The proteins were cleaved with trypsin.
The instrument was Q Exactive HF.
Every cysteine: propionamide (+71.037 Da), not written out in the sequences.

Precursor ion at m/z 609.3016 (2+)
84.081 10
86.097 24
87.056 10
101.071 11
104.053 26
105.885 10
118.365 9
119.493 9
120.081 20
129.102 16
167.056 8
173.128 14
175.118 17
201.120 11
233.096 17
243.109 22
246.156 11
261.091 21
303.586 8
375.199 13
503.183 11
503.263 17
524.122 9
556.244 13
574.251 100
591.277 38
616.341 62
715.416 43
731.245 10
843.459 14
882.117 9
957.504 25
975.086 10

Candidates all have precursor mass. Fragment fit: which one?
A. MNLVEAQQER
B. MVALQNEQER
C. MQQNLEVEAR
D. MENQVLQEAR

Option D, MENQVLQEAR.

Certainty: 99%
Peaks accounted for: imm(L/I) 86.097, imm(N) 87.056, imm(Q) 101.071, imm(M) 104.053, y1 175.118, a2 233.096, int(NQ) 243.109, y2 246.156, b2 261.091, y3 375.199, b4 503.183, y4 503.263, y5 616.341, y6 715.416, y7 843.459, y8 957.504